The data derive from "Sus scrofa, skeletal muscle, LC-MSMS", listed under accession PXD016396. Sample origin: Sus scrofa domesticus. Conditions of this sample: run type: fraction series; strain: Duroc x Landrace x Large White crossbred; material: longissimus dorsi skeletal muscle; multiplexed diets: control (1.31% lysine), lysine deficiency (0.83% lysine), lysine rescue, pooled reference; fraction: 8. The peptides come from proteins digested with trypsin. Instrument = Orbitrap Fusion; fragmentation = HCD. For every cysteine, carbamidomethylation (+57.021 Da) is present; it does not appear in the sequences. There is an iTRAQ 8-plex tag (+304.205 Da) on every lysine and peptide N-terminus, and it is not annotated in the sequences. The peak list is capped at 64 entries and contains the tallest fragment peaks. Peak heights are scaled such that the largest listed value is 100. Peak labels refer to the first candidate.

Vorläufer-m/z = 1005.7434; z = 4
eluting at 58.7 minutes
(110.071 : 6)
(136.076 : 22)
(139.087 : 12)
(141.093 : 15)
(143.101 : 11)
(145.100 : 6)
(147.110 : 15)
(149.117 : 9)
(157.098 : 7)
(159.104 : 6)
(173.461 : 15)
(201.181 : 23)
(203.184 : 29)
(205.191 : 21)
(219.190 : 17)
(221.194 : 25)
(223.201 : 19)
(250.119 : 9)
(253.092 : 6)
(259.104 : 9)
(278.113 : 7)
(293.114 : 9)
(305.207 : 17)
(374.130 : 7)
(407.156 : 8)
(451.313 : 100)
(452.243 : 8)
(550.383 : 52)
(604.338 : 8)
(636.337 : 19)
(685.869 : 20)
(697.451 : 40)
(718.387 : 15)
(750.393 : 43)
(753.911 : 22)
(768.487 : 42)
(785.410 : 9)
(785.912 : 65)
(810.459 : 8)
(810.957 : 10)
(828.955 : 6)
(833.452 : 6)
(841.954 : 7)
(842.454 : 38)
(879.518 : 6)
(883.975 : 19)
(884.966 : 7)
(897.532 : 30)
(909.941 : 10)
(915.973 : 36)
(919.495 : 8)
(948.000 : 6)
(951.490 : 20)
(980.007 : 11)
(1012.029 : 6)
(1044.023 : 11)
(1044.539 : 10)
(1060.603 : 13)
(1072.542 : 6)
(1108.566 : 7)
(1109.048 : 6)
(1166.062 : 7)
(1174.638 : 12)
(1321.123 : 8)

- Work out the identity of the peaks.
  Y immonium 136.076, int NY-CO 250.119, int SNG 259.104, int NY 278.113, int YE 293.114, int DSNG 374.130, int NYE 407.156, y1 451.313, b1 452.243, y2 550.383, b5++ 636.337, b6++ 685.869, y3 697.451, b7++ 750.393, y4 768.487, b8++ 785.912, b9-H2O++ 833.452, b9++ 842.454, y5-H2O 879.518, y5 897.532, y6 1060.603, y7 1174.638

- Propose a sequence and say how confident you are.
  M(ox)KEEEVEALMAGQEDSNGCINYEAFVK (0.99)